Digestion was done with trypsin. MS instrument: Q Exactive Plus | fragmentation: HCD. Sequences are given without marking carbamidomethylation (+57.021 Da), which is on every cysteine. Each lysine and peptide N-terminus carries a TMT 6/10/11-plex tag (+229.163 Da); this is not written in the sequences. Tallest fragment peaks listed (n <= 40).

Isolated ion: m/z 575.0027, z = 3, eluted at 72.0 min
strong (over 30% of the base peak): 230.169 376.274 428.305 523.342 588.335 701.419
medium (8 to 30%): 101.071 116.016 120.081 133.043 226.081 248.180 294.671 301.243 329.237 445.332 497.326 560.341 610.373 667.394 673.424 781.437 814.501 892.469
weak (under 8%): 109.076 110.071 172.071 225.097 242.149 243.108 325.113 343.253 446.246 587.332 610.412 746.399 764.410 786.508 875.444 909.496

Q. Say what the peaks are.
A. 376.27 (y1 +K), 523.34 (y2 +F), 610.37 (y3 +S), 667.39 (y4 +G), 781.44 (y5 +N), 909.50 (y6 +Q), 329.24 (b1 +V), 428.31 (b2 +V), 588.34 (b3 +C), 701.42 (b4 +L), 814.50 (b5 +I), 764.41 (y5-17), 892.47 (y6-17), 446.25 (y6-18(2+)), 301.24 (a1), 560.34 (a3), 673.42 (a4), 786.51 (a5), 172.07 (NG internal), 242.15 (IQ internal), 243.11 (QN internal), 101.07 (imm. Q), 120.08 (imm. F), 133.04 (imm. C(cam)), 230.17 (whole tag)

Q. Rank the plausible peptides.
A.
  VVCLIQNGSFK, high, 99%

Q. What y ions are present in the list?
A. y1, y2, y3, y4, y5 and y6.

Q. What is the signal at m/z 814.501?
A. mz=814.501; ion=b5; description=the first 5 residues (VVCLI), charge 1+

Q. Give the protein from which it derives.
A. Signal recognition particle subunit SRP72 (Srp72, F8VQC1), residues 52 to 62.

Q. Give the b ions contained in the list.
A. b1, b2, b3, b4 and b5.